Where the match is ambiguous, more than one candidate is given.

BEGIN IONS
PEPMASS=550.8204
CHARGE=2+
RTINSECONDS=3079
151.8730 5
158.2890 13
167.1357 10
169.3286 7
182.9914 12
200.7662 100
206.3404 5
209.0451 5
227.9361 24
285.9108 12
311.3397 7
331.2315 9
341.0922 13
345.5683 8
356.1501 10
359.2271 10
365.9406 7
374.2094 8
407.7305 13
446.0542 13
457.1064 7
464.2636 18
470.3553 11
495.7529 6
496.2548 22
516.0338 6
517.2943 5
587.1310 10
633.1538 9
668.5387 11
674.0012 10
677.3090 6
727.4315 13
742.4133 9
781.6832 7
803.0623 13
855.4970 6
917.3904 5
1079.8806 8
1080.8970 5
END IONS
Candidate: LM[Oxidation]LPLGTIGGL
Confidence: likely
Neutral mass: 1099.626 Da
Matched peaks:
| m/z | ion |
|---|---|
| 359.23 | y4 |
| 374.21 | b3 |
| 517.29 | y6 |
| 727.43 | y8 |
| 742.41 | b7 |
| 855.50 | b8 |

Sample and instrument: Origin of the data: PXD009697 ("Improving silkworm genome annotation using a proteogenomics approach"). Origin (species): Bombyx mori. Proteins extracted, separated by SDS-PAGE, in-gel digested; peptides analysed by shotgun nanoflow LC-MS/MS on an Ettan MDLC system coupled to an LTQ-Orbitrap. Digestion of the proteins employed trypsin. Mass spectrometer used: LTQ Orbitrap.